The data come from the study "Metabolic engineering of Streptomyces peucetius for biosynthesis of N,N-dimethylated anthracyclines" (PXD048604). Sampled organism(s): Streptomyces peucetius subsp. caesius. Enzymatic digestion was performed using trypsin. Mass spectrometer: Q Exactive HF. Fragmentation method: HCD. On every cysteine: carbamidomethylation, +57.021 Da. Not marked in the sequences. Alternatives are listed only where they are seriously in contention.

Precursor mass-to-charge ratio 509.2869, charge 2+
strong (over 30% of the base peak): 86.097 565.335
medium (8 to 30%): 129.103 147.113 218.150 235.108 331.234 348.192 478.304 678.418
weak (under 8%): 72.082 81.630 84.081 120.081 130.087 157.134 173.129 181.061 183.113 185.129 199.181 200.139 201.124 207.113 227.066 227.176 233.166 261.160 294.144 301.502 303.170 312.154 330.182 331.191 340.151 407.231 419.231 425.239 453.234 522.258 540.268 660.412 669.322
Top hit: (-17.03)-QDLLSFLAK 99%
Elemental formula: C48H76N10O14
Precursor mass error: +4.9 ppm
Intensity explained: 94%
Bonds covered: 7 of 8
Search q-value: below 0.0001
Protein match: Cystathionine beta-synthase (OGH68_14155, A0ABY6I955)
Location: 450-458
Protein's organism: Streptomyces peucetius
Observed mass: 1016.559 Da
Stretches of unproven order: Q1-D2
Assigned peaks: {"84.081": "immonium K-NH3", "86.097": "immonium L/I", "120.081": "immonium F", "129.103": "y1-H2O+", "130.087": "y1-NH3+", "147.113": "y1+", "157.134": "LA-CO internal", "185.129": "LA internal", "199.181": "LL-CO internal", "200.139": "y2-H2O+", "201.124": "y2-NH3+", "207.113": "SF-CO internal", "218.150": "y2+", "227.066": "b2+", "227.176": "LL internal", "233.166": "FL-CO internal", "235.108": "SF internal", "261.160": "FL internal", "312.154": "a3+", "330.182": "LSF-H2O internal", "331.234": "y3+", "340.151": "b3+", "348.192": "LSF internal", "419.231": "SFLA internal", "425.239": "a4+", "453.234": "b4+", "478.304": "y4+", "522.258": "b5-H2O+", "540.268": "b5+", "565.335": "y5+", "660.412": "y6-H2O+", "669.322": "b6-H2O+", "678.418": "y6+"}